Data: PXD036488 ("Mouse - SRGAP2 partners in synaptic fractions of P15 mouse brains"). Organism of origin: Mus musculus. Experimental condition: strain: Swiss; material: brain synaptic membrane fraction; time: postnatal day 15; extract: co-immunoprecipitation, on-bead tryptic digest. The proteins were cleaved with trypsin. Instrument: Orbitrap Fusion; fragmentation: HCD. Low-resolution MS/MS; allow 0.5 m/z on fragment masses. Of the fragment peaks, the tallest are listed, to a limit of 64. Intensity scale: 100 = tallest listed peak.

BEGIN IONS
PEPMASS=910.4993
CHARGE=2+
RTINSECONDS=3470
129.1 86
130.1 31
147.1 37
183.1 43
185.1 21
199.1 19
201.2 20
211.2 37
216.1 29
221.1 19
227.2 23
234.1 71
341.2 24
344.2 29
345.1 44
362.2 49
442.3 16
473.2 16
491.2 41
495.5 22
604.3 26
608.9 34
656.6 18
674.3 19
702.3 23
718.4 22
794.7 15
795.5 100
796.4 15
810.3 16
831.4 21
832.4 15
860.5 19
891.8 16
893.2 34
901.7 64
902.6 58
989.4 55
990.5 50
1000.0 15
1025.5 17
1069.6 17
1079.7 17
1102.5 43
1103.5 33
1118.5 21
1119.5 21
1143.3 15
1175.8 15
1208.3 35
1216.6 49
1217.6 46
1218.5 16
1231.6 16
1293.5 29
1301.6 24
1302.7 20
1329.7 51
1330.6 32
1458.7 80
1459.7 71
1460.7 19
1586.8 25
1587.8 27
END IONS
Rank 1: ALRTFLSAELNLEQSK (0.99)
Mods: none
Elemental formula: C80H134N22O26
Monoisotopic mass: 1818.9840 Da
Precursor error: +0.0 ppm
Protein match: SLIT-ROBO Rho GTPase-activating protein 2 (Srgap2, Q91Z67)
Residues: 291-306
Species: Mus musculus
Neutral mass: 1818.984 Da
Peak labels:
| m/z | ion |
|---|---|
| 147.1 | y1 |
| 234.1 | y2 |
| 362.2 | y3 |
| 491.2 | y4 |
| 604.3 | y5 |
| 718.4 | y6 |
| 831.4 | y7 |
| 1118.5 | y10 |
| 1231.6 | y11 |
| 185.1 | b2 |
| 341.2 | b3 |
| 442.3 | b4 |
| 702.3 | b6 |
| 860.5 | b8 |
| 989.4 | b9 |
| 495.5 | b9^2 |
| 1102.5 | b10 |
| 1216.6 | b11 |
| 608.9 | b11^2 |
| 1329.7 | b12 |
| 1458.7 | b13 |
| 1586.8 | b14 |
| 129.1 | y1-18 |
| 216.1 | y2-18 |
| 345.1 | y3-17 |
| 473.2 | y4-18 |
| 674.3 | a6 |
| 901.7 | parent-18^2 |
| 1103.5 | b10 iso1 |
| 1217.6 | b11 iso1 |
| 1330.6 | b12 iso1 |
| 1459.7 | b13 iso1 |
| 1587.8 | b14 iso1 |